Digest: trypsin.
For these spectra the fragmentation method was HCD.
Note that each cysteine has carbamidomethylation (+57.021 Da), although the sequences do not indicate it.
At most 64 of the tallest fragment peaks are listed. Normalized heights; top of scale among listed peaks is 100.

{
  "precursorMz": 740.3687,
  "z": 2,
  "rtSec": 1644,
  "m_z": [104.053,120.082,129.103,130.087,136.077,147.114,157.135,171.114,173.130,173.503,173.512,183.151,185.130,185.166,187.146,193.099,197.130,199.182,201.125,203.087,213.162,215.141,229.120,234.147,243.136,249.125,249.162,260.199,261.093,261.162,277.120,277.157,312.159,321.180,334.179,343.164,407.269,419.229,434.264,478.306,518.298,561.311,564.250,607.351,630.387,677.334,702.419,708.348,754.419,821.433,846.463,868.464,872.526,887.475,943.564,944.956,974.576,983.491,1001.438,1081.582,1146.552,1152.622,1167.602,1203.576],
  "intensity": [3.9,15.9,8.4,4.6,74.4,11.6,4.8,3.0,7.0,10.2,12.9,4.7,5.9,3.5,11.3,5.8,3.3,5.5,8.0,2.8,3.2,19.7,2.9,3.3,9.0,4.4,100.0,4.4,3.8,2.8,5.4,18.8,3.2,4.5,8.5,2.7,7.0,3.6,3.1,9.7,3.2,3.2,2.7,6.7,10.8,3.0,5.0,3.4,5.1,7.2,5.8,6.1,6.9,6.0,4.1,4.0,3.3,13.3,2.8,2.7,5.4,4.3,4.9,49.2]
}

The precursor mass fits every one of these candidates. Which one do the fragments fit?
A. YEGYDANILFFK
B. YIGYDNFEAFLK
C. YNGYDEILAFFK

B, sequence YIGYDNFEAFLK. How many b and y ions does each candidate match? 1 for A, 12 for B and 1 for C.

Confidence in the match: confident
Identified fragments:
y1	147.11
y2	260.20
y3	407.27
y4	478.31
y5	607.35
y6	754.42
y7	868.46
y8	983.49
y9	1146.55
y10	1203.58
b2	277.16
b3	334.18
y1-H2O	129.10
y1-NH3	130.09
a2	249.16
IG internal	171.11
FE-CO internal	249.13
FL internal	261.16
FE internal	277.12
imm F	120.08
imm Y	136.08